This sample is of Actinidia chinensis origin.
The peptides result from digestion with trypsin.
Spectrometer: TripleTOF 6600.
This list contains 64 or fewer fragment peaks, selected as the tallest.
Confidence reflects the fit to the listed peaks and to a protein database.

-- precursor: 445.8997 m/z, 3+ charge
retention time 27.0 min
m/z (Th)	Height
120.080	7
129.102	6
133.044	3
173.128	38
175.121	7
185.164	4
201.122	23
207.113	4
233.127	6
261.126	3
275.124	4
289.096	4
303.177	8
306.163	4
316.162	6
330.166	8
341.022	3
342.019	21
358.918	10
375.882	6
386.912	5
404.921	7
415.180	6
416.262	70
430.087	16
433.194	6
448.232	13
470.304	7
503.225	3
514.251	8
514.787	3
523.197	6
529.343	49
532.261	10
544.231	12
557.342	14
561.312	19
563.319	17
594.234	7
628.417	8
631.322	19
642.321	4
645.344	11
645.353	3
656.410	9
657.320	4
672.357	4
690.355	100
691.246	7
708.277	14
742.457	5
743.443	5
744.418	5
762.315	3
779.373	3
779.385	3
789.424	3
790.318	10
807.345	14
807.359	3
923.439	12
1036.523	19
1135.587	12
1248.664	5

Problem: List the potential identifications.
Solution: AGC[Carbamidomethyl]YAANVIIQR
Match confidence: 99%

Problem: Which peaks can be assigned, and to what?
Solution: 175.121 [y1 +R] | 303.177 [y2 +Q] | 416.262 [y3 +I] | 529.343 [y4 +I] | 628.417 [y5 +V] | 742.457 [y6 +N] | 289.096 [b3 +AGC[Carbamidomethyl]] | 523.197 [b5 +YA] | 594.234 [b6 +A] | 708.277 [b7 +N] | 807.345 [b8 +V] | 691.246 [b7-NH3] | 790.318 [b8-NH3] | 133.044 [imm(C(cam))]

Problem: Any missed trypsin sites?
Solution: The peptide contains none.

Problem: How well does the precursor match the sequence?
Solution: Expected m/z 445.8994; deviation +0.6 ppm.

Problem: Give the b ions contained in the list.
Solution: b3, b5, b6, b7 and b8.

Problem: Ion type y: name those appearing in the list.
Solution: y1, y2, y3, y4, y5 and y6.